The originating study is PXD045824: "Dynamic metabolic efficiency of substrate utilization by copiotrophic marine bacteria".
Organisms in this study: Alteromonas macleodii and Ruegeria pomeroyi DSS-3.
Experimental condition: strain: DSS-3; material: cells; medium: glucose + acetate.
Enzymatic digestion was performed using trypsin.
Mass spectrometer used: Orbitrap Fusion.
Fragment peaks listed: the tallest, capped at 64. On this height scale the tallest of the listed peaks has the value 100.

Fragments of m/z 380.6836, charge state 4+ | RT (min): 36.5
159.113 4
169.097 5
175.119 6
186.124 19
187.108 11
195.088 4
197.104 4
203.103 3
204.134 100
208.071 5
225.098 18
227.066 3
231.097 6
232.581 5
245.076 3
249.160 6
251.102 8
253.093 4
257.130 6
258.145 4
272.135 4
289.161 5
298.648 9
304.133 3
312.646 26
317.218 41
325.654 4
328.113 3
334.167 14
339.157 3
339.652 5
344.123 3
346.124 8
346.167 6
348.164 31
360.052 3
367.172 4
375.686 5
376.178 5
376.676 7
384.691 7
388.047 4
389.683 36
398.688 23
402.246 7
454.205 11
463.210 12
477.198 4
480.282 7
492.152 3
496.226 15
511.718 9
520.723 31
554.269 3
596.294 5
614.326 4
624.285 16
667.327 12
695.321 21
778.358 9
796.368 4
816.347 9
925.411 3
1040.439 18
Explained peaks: {"159.113": "y3(2+)", "186.124": "y2-H2O", "187.108": "y2-NH3", "197.104": "a2", "203.103": "TE-CO internal", "204.134": "y2", "225.098": "b2", "227.066": "ED-H2O internal", "231.097": "TE internal", "245.076": "ED internal", "272.135": "RD internal", "304.133": "b5-NH3(2+)", "312.646": "b5(2+)", "317.218": "y3", "328.113": "TED-H2O internal", "339.157": "b6-H2O(2+)", "339.652": "b6-NH3(2+)", "346.124": "TED internal", "348.164": "b6(2+)", "376.178": "precursor-H2O(4+)", "389.683": "b7-H2O(2+)", "398.688": "b7(2+)", "454.205": "b8-H2O(2+)", "463.210": "b8(2+)", "480.282": "y4", "496.226": "b4", "511.718": "b9-H2O(2+)", "520.723": "b9(2+)", "596.294": "a5", "624.285": "b5", "667.327": "a6", "695.321": "b6", "778.358": "b7-H2O", "796.368": "b7", "925.411": "b8", "1040.439": "b9"}
Sequences that fit:
1) SHRDQATEDYIGK [0.99]
PTMs: none | Error: -0.7 ppm | Matched intensity: 78% | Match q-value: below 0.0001 | Protein: 3'(2'),5'-bisphosphate nucleotidase CysQ (cysQ, Q5LWI1) | Residues: 169-181 | Organism: Ruegeria pomeroyi | Observed mass: 1518.705 Da | Residues the ladder does not order: S1-H2, R3-D4, G12-K13